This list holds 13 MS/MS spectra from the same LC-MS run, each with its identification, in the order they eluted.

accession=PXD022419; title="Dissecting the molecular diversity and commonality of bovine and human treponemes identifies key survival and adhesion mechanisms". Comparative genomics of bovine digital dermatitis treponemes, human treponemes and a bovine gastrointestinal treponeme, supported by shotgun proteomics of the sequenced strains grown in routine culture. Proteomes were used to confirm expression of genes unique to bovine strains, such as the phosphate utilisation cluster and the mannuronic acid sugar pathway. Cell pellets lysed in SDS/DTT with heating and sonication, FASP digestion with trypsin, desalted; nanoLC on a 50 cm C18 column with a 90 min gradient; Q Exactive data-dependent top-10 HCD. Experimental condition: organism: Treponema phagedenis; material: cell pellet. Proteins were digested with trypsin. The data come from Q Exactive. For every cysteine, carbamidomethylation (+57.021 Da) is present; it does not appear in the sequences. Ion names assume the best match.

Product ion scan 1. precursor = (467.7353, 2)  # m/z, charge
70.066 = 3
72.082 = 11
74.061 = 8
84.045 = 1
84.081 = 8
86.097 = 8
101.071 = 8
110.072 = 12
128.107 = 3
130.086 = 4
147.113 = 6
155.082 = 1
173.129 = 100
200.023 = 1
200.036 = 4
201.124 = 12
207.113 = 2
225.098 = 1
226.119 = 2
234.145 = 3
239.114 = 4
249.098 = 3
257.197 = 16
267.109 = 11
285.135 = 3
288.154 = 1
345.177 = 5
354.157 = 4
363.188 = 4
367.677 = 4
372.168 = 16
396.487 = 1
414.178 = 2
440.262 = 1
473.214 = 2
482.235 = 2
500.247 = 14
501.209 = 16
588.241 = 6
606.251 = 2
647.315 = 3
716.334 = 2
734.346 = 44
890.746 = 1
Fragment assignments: [(147.113, "y1"), (234.145, "y2"), (363.188, "y3"), (500.247, "y4"), (647.315, "y5"), (734.346, "y6"), (367.677, "y6++"), (201.124, "b2"), (288.154, "b3"), (130.086, "y1-NH3"), (345.177, "y3-H2O"), (482.235, "y4-H2O"), (716.334, "y6-H2O"), (74.061, "a1"), (173.129, "a2"), (239.114, "int HE-CO"), (249.098, "int HE-H2O"), (267.109, "int HE"), (285.135, "int FH"), (354.157, "int SFH-H2O"), (372.168, "int SFH"), (414.178, "int FHE"), (501.209, "int SFHE"), (72.082, "imm V"), (84.045, "imm E-H2O"), (84.081, "imm K-NH3"), (110.072, "imm H")]
Best candidate: TVSFHESK [99%]
Molecular formula: C41H63N11O14
Calculated monoisotopic mass: 933.4556 Da
Precursor mass error: +0.5 ppm
Intensity explained: 83%

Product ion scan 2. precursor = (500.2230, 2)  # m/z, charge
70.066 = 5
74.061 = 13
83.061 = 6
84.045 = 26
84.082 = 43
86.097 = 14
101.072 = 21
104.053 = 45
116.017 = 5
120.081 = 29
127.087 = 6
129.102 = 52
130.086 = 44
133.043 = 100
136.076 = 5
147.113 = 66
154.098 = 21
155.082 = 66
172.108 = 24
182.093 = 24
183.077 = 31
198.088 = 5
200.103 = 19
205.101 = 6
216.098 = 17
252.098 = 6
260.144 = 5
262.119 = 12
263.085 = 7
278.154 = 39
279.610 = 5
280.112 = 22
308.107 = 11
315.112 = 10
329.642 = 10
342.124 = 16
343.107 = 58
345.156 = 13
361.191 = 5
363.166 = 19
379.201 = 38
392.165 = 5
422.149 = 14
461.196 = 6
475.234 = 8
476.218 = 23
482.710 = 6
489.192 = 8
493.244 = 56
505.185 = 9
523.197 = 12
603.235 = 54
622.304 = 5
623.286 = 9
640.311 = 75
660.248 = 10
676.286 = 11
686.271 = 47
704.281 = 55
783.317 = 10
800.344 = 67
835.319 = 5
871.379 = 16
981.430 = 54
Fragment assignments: [(147.113, "y1"), (278.154, "y2"), (379.201, "y3"), (493.244, "y4"), (640.311, "y5"), (800.344, "y6"), (871.379, "y7"), (200.103, "b2"), (129.102, "y1-H2O"), (130.086, "y1-NH3"), (260.144, "y2-H2O"), (361.191, "y3-H2O"), (475.234, "y4-H2O"), (476.218, "y4-NH3"), (622.304, "y5-H2O"), (623.286, "y5-NH3"), (783.317, "y6-NH3"), (392.165, "y6-NH3++"), (182.093, "b2-H2O"), (183.077, "b2-NH3"), (342.124, "b3-H2O"), (343.107, "b3-NH3"), (489.192, "b4-H2O"), (603.235, "b5-H2O"), (704.281, "b6-H2O"), (835.319, "b7-H2O"), (101.072, "a1"), (172.108, "a2"), (198.088, "int NT-H2O"), (216.098, "int NT"), (262.119, "int FN"), (280.112, "int CF-CO"), (308.107, "int CF"), (345.156, "int FNT-H2O"), (363.166, "int FNT"), (422.149, "int CFN"), (523.197, "int CFNT"), (74.061, "imm T"), (84.045, "imm Q-NH3"), (84.082, "imm K-NH3"), (104.053, "imm M"), (120.081, "imm F"), (133.043, "imm C(cam)")]
Best candidate: QACFNTMK [99%]
Molecular formula: C41H66N12O13S2
Calculated monoisotopic mass: 998.4314 Da
Precursor mass error: +0.1 ppm
Intensity explained: 80%

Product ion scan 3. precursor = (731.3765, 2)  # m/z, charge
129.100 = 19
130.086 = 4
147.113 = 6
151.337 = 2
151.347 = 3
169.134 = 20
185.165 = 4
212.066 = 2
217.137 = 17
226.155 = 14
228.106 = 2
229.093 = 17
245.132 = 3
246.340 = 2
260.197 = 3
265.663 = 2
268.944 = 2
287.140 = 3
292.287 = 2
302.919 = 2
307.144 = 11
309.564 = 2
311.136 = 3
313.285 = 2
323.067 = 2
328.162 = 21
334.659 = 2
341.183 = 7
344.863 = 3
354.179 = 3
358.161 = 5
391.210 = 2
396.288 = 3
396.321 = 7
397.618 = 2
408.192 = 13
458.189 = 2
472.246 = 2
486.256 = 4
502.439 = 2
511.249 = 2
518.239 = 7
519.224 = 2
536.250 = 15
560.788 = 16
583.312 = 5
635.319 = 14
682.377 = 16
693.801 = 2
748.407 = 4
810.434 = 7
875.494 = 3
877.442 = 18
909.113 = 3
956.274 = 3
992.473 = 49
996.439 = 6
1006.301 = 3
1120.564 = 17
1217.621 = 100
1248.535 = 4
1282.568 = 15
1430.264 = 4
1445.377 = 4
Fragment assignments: [(147.113, "y1"), (307.144, "y2"), (408.192, "y3"), (536.250, "y4"), (635.319, "y5"), (748.407, "y6"), (877.442, "y7"), (992.473, "y8"), (1120.564, "y9"), (560.788, "y9++"), (1217.621, "y10"), (245.132, "b2"), (130.086, "y1-NH3"), (518.239, "y4-H2O"), (519.224, "y4-NH3"), (217.137, "a2"), (226.155, "int PK"), (341.183, "int PKD"), (358.161, "int DEL"), (486.256, "int KDEL"), (583.312, "int PKDEL"), (682.377, "int PKDELV")]
Best candidate: LMPKDELVQTCK [99%]
Molecular formula: C62H108N16O20S2
Calculated monoisotopic mass: 1460.7367 Da
Precursor mass error: +1.2 ppm
Intensity explained: 64%

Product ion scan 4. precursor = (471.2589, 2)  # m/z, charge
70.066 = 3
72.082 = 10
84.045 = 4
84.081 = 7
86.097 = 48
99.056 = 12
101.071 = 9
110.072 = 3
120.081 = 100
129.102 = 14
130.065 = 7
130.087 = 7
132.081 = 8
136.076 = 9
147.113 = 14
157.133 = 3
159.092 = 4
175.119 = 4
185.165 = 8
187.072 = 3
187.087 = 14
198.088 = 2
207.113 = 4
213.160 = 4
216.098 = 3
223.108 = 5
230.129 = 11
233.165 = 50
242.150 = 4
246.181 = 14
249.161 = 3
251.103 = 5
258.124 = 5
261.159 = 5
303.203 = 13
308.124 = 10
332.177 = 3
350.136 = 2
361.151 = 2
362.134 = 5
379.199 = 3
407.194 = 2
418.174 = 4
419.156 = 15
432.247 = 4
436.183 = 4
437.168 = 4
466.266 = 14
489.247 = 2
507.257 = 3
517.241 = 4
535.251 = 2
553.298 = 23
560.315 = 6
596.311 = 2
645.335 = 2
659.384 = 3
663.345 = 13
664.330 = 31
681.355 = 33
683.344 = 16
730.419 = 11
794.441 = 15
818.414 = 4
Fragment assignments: [(147.113, "y1"), (246.181, "y2"), (303.203, "y3"), (466.266, "y4"), (553.298, "y5"), (681.355, "y6"), (794.441, "y7"), (261.159, "b2"), (129.102, "y1-H2O"), (130.087, "y1-NH3"), (663.345, "y6-H2O"), (664.330, "y6-NH3"), (332.177, "y6-H2O++"), (233.165, "a2"), (198.088, "int QS-H2O"), (216.098, "int QS"), (223.108, "int SY-CO"), (242.150, "int LQ"), (251.103, "int SY"), (308.124, "int SYG"), (407.194, "int SYGV"), (436.183, "int QSYG"), (72.082, "imm V"), (84.045, "imm Q-NH3"), (84.081, "imm K-NH3"), (86.097, "imm L/I"), (101.071, "imm Q"), (120.081, "imm F"), (136.076, "imm Y")]
Best candidate: FLQSYGVK [99%]
Molecular formula: C45H68N10O12
Calculated monoisotopic mass: 940.5018 Da
Precursor mass error: +1.5 ppm
Intensity explained: 72%

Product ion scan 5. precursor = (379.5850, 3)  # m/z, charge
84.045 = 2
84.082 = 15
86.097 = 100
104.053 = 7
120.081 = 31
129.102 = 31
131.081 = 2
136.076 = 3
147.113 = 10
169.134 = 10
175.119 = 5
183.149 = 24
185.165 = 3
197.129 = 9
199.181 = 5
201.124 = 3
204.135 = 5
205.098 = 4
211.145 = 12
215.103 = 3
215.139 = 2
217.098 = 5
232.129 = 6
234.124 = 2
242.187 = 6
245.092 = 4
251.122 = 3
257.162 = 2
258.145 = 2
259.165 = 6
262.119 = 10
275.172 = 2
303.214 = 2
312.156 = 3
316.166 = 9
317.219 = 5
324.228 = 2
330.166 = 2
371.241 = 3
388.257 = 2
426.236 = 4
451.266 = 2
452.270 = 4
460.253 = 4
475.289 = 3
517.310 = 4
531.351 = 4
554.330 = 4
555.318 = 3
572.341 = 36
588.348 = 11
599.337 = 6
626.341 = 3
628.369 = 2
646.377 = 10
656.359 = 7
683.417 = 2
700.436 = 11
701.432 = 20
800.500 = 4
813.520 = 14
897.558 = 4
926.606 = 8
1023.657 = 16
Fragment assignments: [(147.113, "y1"), (275.172, "y2"), (388.257, "y3"), (475.289, "y4"), (572.341, "y5"), (700.436, "y6"), (813.520, "y7"), (926.606, "y8"), (1023.657, "y9"), (211.145, "b2"), (324.228, "b3"), (129.102, "y1-H2O"), (257.162, "y2-H2O"), (258.145, "y2-NH3"), (554.330, "y5-H2O"), (555.318, "y5-NH3"), (683.417, "y6-NH3"), (183.149, "a2"), (201.124, "int SL"), (242.187, "int LK"), (426.236, "int PSLQ"), (84.045, "imm Q-NH3"), (84.082, "imm K-NH3"), (86.097, "imm L/I")]
Best candidate: IPILKPSLQK [99%]
Molecular formula: C54H97N13O13
Calculated monoisotopic mass: 1135.7329 Da
Precursor mass error: +0.3 ppm
Intensity explained: 57%

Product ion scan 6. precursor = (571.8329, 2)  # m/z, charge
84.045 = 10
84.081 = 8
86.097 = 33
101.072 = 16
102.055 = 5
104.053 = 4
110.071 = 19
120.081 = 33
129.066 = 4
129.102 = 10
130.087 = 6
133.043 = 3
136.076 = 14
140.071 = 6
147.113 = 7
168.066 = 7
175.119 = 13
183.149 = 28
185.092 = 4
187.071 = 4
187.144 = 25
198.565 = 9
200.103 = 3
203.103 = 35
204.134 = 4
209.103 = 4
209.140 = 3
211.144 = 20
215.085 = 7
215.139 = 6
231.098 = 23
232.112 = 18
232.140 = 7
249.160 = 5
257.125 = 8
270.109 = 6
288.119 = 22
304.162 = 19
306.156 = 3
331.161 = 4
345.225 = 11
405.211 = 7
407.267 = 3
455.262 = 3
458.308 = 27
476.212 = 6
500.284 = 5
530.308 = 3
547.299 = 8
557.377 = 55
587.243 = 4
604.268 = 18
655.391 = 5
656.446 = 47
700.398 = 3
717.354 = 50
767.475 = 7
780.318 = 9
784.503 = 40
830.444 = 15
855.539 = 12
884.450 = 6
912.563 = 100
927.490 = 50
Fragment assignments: [(175.119, "y1"), (232.140, "y2"), (345.225, "y3"), (458.308, "y4"), (557.377, "y5"), (656.446, "y6"), (784.503, "y7"), (855.539, "y8"), (912.563, "y9"), (231.098, "b2"), (288.119, "b3"), (767.475, "y7-NH3"), (270.109, "b3-H2O"), (203.103, "a2"), (129.066, "int GA"), (187.071, "int EG"), (200.103, "int AQ"), (257.125, "int GAQ"), (84.045, "imm E-H2O"), (86.097, "imm L/I"), (101.072, "imm Q"), (102.055, "imm E")]
Best candidate: TEGAQVVILGR [99%]
Molecular formula: C49H87N15O16
Calculated monoisotopic mass: 1141.6455 Da
Precursor mass error: +5.0 ppm
Intensity explained: 51%

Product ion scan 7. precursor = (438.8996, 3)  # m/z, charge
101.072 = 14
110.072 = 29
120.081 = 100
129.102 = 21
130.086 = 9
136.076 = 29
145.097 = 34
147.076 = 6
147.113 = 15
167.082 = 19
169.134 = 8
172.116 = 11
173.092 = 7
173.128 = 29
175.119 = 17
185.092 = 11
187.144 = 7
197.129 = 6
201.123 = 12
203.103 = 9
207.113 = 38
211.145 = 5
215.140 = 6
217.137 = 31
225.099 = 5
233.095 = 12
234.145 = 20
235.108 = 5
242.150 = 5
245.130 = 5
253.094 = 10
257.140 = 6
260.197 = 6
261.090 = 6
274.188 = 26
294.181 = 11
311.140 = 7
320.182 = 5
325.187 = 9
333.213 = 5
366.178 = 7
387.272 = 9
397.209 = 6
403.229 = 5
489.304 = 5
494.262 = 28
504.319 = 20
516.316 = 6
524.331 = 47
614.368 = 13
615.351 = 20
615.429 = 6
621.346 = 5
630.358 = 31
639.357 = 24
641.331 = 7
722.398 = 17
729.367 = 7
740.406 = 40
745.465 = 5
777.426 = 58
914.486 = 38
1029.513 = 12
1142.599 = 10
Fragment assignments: [(175.119, "y1"), (274.188, "y2"), (403.229, "y3"), (516.316, "y4"), (630.358, "y5"), (777.426, "y6"), (914.486, "y7"), (1029.513, "y8"), (1142.599, "y9"), (173.092, "b2"), (145.097, "a2"), (366.178, "int LDH"), (110.072, "imm H"), (120.081, "imm F")]
Best candidate: TALDHFNLEVR [99%]
Molecular formula: C58H91N17O18
Calculated monoisotopic mass: 1313.6728 Da
Precursor mass error: +3.2 ppm
Intensity explained: 36%
Probably co-isolated: EMLSLTDHLVR/3 at m/z 438.57, with b2 261.090, y3 387.272, y4 524.331, y5 639.357, y6 740.406

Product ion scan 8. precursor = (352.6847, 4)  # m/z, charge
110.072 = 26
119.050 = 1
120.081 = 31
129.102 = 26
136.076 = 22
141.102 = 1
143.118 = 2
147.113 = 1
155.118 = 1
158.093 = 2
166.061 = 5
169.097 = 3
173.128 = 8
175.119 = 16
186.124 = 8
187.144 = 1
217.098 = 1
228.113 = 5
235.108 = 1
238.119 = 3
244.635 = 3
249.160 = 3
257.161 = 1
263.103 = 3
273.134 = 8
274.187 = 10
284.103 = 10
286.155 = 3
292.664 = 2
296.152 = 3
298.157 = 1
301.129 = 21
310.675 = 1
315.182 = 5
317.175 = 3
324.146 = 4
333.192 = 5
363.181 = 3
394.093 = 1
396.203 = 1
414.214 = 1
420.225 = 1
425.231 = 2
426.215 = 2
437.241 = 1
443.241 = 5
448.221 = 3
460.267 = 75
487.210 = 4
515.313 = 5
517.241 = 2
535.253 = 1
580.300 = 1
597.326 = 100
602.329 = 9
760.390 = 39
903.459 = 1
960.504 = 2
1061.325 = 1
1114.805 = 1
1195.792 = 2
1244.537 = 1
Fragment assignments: [(175.119, "y1"), (274.187, "y2"), (460.267, "y3"), (597.326, "y4"), (760.390, "y5"), (437.241, "y6++"), (960.504, "y7"), (186.124, "b2"), (333.192, "b3"), (448.221, "b4"), (535.253, "b5"), (158.093, "y1-NH3"), (257.161, "y2-NH3"), (443.241, "y3-NH3"), (580.300, "y4-NH3"), (169.097, "b2-NH3"), (315.182, "b3-H2O"), (517.241, "b5-H2O"), (420.225, "a4"), (235.108, "int FD-CO"), (263.103, "int FD"), (273.134, "int YH-CO"), (286.155, "int WV"), (296.152, "int HW-CO"), (301.129, "int YH"), (324.146, "int HW"), (414.214, "int LYH"), (487.210, "int YHW"), (110.072, "imm H"), (120.081, "imm F"), (136.076, "imm Y")]
Best candidate: GKFDSLYHWVR [98%]
Molecular formula: C67H94N18O16
Calculated monoisotopic mass: 1406.7095 Da
Precursor mass error: +0.1 ppm
Intensity explained: 79%

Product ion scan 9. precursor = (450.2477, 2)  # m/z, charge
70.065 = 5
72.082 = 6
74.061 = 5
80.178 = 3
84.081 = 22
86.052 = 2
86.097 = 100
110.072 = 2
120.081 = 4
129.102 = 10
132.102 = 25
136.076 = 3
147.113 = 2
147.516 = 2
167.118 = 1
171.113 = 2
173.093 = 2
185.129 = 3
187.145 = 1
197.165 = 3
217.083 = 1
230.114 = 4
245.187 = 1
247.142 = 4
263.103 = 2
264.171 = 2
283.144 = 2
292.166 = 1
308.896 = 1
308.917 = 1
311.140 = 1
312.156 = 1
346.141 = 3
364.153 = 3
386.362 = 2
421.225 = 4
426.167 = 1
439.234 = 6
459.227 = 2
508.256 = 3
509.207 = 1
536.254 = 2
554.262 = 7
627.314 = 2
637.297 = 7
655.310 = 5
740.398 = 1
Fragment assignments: [(132.102, "y1"), (245.187, "y2"), (292.166, "b2"), (439.234, "b3"), (554.262, "b4"), (655.310, "b5"), (421.225, "b3-H2O"), (536.254, "b4-H2O"), (637.297, "b5-H2O"), (264.171, "a2"), (627.314, "a5"), (217.083, "int DT"), (263.103, "int FD"), (283.144, "int YF-CO"), (311.140, "int YF"), (346.141, "int FDT-H2O"), (364.153, "int FDT"), (426.167, "int YFD"), (74.061, "imm T"), (84.081, "imm K-NH3"), (86.097, "imm L/I"), (120.081, "imm F"), (136.076, "imm Y")]
Best candidate: KYFDTLL [99%]
Molecular formula: C44H66N8O12
Calculated monoisotopic mass: 898.4800 Da
Precursor mass error: +0.9 ppm
Intensity explained: 78%

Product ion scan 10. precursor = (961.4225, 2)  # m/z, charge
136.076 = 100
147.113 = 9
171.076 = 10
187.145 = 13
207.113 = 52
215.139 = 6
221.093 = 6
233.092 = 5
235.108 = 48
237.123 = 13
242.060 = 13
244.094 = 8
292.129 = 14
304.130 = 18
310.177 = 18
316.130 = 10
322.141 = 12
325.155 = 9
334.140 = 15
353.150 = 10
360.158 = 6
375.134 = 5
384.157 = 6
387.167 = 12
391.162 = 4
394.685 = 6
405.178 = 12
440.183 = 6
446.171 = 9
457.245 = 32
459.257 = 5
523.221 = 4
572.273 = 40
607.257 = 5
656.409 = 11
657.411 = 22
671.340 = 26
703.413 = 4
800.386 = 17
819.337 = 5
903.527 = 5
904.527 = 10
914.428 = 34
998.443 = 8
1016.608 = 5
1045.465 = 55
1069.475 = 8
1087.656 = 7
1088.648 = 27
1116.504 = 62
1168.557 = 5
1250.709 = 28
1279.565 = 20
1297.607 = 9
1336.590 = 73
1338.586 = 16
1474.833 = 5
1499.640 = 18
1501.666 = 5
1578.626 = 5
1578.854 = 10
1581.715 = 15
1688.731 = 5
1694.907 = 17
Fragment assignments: [(147.113, "y1"), (310.177, "y2"), (457.245, "y3"), (572.273, "y4"), (671.340, "y5"), (800.386, "y6"), (914.428, "y7"), (1045.465, "y8"), (1116.504, "y9"), (1279.565, "y10"), (1336.590, "y11"), (1499.640, "y12"), (235.108, "b2"), (322.141, "b3"), (304.130, "b3-H2O"), (405.178, "b4-H2O"), (207.113, "a2"), (221.093, "int YG"), (244.094, "int NE"), (292.129, "int GYA"), (375.134, "int MNE"), (384.157, "int YGY"), (446.171, "int AMNE"), (136.076, "imm Y")]
Best candidate: AYSTYGYAMNEVDFYK [99%]
Molecular formula: C89H120N18O28S
Calculated monoisotopic mass: 1920.8240 Da
Precursor mass error: +3.3 ppm
Intensity explained: 64%
Probably co-isolated: KVSENLYALSLGTIGVTR/2 at m/z 961.04, with y7 703.413, y9 903.527, y10 1016.608, y12 1250.709

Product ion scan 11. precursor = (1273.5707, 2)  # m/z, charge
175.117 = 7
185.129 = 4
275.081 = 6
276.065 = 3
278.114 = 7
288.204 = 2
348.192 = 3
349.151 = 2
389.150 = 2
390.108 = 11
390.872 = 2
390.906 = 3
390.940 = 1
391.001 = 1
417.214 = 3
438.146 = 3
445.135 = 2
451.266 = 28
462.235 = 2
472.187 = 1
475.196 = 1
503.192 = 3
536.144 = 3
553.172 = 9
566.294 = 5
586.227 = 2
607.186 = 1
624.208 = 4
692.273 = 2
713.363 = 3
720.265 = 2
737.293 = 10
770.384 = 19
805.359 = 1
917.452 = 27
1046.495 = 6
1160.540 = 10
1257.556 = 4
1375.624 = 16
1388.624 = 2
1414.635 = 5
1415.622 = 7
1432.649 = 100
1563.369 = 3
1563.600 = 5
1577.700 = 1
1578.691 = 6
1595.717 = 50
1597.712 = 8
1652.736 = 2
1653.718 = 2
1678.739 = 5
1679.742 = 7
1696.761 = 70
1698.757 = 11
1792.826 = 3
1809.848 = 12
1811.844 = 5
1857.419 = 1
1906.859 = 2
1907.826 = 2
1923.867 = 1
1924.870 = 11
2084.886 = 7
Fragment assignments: [(175.117, "y1"), (288.204, "y2"), (451.266, "y3"), (566.294, "y4"), (713.363, "y5"), (770.384, "y6"), (917.452, "y7"), (1046.495, "y8"), (1160.540, "y9"), (1375.624, "y11"), (1432.649, "y12"), (1595.717, "y13"), (1696.761, "y14"), (1809.848, "y15"), (1924.870, "y16"), (2084.886, "y17"), (185.129, "b2"), (348.192, "b3"), (462.235, "b4"), (737.293, "b6"), (1257.556, "y10-NH3"), (1414.635, "y12-H2O"), (1415.622, "y12-NH3"), (1577.700, "y13-H2O"), (1578.691, "y13-NH3"), (1678.739, "y14-H2O"), (1679.742, "y14-NH3"), (1792.826, "y15-NH3"), (1906.859, "y16-H2O"), (720.265, "b6-NH3"), (275.081, "int NC"), (276.065, "int CD"), (278.114, "int YN"), (349.151, "int AYN"), (389.150, "int CDI"), (390.108, "int NCD"), (438.146, "int YNC"), (503.192, "int NCDI"), (553.172, "int YNCD")]
Best candidate: IAYNCDITYGTNNEFGFDYLR [99%]
Molecular formula: C114H160N28O37S
Calculated monoisotopic mass: 2545.1220 Da
Precursor mass error: +1.9 ppm
Intensity explained: 87%

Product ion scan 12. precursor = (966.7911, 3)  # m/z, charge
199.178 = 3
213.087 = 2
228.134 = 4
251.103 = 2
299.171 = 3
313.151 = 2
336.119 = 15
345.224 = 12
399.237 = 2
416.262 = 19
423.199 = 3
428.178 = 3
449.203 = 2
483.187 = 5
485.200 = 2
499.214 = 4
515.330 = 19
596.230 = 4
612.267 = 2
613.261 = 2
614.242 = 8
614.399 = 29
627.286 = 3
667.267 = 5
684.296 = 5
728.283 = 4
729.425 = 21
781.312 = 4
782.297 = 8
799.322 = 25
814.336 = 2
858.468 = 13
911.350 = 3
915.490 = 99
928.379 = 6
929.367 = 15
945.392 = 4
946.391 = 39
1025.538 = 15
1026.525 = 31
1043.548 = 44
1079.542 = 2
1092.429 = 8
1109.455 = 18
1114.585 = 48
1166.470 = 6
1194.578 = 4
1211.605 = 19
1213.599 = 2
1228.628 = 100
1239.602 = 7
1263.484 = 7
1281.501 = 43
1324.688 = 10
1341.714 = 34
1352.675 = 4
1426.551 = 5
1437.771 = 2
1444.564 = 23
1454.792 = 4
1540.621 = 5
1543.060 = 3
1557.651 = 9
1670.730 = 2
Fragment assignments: [(345.224, "y3"), (416.262, "y4"), (515.330, "y5"), (614.399, "y6"), (729.425, "y7"), (858.468, "y8"), (915.490, "y9"), (1043.548, "y10"), (1114.585, "y11"), (1228.628, "y12"), (1341.714, "y13"), (1454.792, "y14"), (213.087, "b2"), (428.178, "b4"), (485.200, "b5"), (614.242, "b6"), (728.283, "b7"), (799.322, "b8"), (946.391, "b9"), (1109.455, "b10"), (1166.470, "b11"), (1281.501, "b12"), (1444.564, "b13"), (1557.651, "b14"), (1670.730, "b15"), (399.237, "y4-NH3"), (1025.538, "y10-H2O"), (1026.525, "y10-NH3"), (1211.605, "y12-NH3"), (1324.688, "y13-NH3"), (1437.771, "y14-NH3"), (596.230, "b6-H2O"), (781.312, "b8-H2O"), (782.297, "b8-NH3"), (928.379, "b9-H2O"), (929.367, "b9-NH3"), (1092.429, "b10-NH3"), (1263.484, "b12-H2O"), (1426.551, "b13-H2O"), (1540.621, "b14-NH3"), (228.134, "int IN"), (299.171, "int INA"), (313.151, "int PNT"), (336.119, "int YGD"), (449.203, "int GDYL"), (483.187, "int FYGD"), (499.214, "int PNTGE"), (613.261, "int PNTGEN")]
Best candidate: DPNTGENAFYGDYLINAQGEDVVAGIR [98%]
Molecular formula: C126H188N34O45
Calculated monoisotopic mass: 2897.3468 Da
Precursor mass error: +1.6 ppm
Intensity explained: 94%

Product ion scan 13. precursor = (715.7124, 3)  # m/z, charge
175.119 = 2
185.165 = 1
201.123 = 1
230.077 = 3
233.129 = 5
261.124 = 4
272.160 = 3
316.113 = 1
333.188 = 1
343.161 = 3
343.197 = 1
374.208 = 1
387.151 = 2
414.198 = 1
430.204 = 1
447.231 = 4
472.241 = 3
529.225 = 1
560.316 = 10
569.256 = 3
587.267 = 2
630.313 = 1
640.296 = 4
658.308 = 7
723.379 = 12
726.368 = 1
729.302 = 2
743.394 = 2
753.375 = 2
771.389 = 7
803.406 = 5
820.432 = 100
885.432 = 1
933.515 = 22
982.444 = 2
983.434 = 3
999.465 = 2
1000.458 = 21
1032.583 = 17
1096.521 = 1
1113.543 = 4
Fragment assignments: [(175.119, "y1"), (333.188, "y3"), (447.231, "y4"), (560.316, "y5"), (723.379, "y6"), (820.432, "y7"), (933.515, "y8"), (1032.583, "y9"), (272.160, "b3"), (343.197, "b4"), (472.241, "b5"), (587.267, "b6"), (658.308, "b7"), (771.389, "b8"), (885.432, "b9"), (1000.458, "b10"), (1113.543, "b11"), (430.204, "y4-NH3"), (803.406, "y7-NH3"), (569.256, "b6-H2O"), (640.296, "b7-H2O"), (753.375, "b8-H2O"), (982.444, "b10-H2O"), (983.434, "b10-NH3"), (1096.521, "b11-NH3"), (630.313, "a7"), (743.394, "a8"), (230.077, "int ND"), (233.129, "int PY-CO"), (261.124, "int PY"), (316.113, "int AED"), (343.161, "int IND"), (374.208, "int LPY"), (387.151, "int AEDA"), (414.198, "int DAIN")]
Best candidate: TGIAEDAINDIVLPYINSAR [99%]
Molecular formula: C94H153N25O32
Calculated monoisotopic mass: 2144.1113 Da
Precursor mass error: +1.9 ppm
Intensity explained: 97%